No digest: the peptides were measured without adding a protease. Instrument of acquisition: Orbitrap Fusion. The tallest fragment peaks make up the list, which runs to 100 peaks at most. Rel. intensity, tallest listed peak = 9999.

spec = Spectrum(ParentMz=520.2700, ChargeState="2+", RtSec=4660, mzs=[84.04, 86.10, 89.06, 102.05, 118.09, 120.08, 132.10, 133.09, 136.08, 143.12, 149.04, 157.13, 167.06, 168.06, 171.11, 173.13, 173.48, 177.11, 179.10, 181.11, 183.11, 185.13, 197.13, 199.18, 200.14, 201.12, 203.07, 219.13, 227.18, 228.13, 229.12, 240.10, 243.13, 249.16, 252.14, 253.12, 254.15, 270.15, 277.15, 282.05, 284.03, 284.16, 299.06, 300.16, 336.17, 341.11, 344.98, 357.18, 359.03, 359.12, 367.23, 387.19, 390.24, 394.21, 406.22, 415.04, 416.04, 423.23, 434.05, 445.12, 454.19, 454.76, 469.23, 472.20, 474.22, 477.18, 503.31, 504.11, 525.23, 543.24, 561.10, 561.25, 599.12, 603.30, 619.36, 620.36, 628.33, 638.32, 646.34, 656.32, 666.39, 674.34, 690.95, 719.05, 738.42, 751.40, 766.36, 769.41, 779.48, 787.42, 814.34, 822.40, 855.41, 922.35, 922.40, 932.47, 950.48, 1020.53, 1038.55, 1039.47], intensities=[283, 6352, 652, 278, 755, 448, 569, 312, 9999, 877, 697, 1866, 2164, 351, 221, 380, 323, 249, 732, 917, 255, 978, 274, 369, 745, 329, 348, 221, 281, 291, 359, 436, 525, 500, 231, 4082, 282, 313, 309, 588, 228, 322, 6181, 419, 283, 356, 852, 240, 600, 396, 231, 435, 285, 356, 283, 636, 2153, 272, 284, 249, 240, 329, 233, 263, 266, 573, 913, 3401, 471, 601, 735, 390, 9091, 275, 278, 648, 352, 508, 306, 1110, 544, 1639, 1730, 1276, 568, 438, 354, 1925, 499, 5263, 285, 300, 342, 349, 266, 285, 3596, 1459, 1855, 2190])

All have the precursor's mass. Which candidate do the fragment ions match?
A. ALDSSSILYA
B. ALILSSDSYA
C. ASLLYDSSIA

A fits best.

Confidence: confident
Identified fragments: 253.12: y2 +YA; 855.41: y8; 185.13: b2 +AL; 300.16: b3 +D; 387.19: b4 +S; 474.22: b5 +S; 561.25: b6 +S; 674.34: b7 +I; 787.42: b8 +L; 950.48: b9 +Y; 543.24: b6-H2O; 656.32: b7-H2O; 769.41: b8-H2O; 932.47: b9-H2O; 157.13: a2; 646.34: a7; 86.10: immonium L/I; 136.08: immonium Y